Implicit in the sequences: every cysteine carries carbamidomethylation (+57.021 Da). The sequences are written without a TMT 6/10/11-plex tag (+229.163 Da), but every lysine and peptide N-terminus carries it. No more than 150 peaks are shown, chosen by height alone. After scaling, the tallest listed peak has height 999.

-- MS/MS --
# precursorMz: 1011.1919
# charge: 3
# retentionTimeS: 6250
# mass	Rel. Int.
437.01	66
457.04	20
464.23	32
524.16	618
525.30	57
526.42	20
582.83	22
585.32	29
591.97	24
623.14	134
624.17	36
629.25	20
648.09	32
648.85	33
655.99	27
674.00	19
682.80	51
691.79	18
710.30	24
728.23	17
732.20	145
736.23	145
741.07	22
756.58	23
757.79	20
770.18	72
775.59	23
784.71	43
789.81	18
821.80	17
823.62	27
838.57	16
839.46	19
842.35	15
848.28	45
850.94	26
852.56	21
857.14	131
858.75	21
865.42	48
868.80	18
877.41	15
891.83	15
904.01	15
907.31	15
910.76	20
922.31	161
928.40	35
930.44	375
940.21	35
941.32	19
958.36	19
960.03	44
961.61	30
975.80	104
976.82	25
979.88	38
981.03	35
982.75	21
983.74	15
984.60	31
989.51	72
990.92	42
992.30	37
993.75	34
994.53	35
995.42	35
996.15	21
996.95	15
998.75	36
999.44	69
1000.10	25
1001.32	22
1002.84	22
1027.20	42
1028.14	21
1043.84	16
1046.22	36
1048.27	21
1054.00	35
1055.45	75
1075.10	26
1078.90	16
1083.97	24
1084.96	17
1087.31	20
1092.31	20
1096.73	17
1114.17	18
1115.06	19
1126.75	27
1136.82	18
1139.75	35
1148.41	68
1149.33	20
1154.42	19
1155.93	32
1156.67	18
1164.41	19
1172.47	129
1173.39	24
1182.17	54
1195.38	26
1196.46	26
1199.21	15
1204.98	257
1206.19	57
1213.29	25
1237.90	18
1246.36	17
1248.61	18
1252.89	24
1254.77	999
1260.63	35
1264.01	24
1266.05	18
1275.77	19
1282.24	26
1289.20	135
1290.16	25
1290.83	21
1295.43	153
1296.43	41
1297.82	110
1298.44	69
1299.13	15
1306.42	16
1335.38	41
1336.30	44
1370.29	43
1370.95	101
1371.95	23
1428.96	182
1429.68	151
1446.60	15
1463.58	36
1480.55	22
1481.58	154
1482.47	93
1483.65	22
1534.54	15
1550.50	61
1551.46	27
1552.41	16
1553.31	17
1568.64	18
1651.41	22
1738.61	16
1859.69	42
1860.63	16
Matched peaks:
437.01 → y3
524.16 → y4
623.14 → y5
736.23 → y6
865.42 → y7
922.31 → y8
1172.47 → y10
1335.38 → y11
1550.50 → y13
457.04 → b2
770.18 → b5
857.14 → b6
1295.43 → b10
1481.58 → b12
1859.69 → b15
930.44 → b15^2
1204.98 → b20^2
1254.77 → b21^2
1297.82 → b22^2
1428.96 → b24^2
1289.20 → b22-H2O^2
732.20 → y12^2 or b12-H2O^2
1370.95 → b23-H2O^2 or b23-NH3^2
525.30 → y4+i
624.17 → y5+i
1173.39 → y10+i
1296.43 → b10+i
1482.47 → b12+i
1551.46 → y13+i
1860.63 → b15+i
Likeliest peptide: INQANSPDLLSVSQYYSGELVSYVR (prob. 99%)
PTMs: only the fixed ones | Elemental formula: C132[13C]4H212N33[15N]O44 | Precursor error: +1.2 ppm | Intensity explained: 57% | Bond coverage: 14 of 24 | Protein match: WASH complex subunit 5 (Washc5, Q8C2E7) | Protein's organism: Mus musculus

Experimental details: The analysed material came from Mus musculus. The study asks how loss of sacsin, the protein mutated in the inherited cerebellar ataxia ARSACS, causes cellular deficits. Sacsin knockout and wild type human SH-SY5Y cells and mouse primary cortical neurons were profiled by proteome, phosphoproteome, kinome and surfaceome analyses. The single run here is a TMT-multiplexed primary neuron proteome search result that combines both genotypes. The peptides come from proteins digested with trypsin. The method of fragmentation was CID. Low-resolution MS/MS; allow 0.5 m/z on fragment masses.